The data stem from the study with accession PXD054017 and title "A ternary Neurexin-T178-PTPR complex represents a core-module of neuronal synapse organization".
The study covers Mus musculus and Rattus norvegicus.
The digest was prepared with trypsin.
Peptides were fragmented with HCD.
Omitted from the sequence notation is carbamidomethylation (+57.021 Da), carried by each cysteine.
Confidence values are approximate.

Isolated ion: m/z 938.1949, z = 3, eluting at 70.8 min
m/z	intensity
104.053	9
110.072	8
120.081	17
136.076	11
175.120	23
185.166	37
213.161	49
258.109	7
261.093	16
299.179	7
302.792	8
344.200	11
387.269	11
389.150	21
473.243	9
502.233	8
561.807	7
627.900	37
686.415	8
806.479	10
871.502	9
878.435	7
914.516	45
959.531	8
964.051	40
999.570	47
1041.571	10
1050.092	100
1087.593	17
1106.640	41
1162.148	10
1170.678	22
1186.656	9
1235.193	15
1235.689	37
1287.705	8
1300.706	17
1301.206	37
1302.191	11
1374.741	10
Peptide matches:
- VLMEQLTAVSEELDVRKEEVLILR (fairly high, 90%)
PTMs: none
Formula: C123H214N32O40S
Monoisotopic mass: 2811.5416 Da
Mass error: +7.6 ppm
Matched intensity: 81%
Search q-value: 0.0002
Protein's organism: Rattus norvegicus
Residues the ladder does not order: V1-L2, S10-E11, E12-D14, V15-L23
Peak annotations:
175.120  y1
627.900  y10^2
806.479  y13^2
914.516  y15^2
964.051  y16^2
999.570  y17^2
1050.092  y18^2
1106.640  y19^2
1170.678  y20^2
1235.193  y21^2
1300.706  y22^2
213.161  b2
344.200  b3
473.243  b4
1041.571  y18-NH3^2
1162.148  y20-NH3^2
185.166  a2
258.109  int(EQ)
261.093  int(ME)
389.150  int(MEQ)
502.233  int(LMEQ)
104.053  imm M
1235.689  y21^2 isotope
1301.206  y22^2 isotope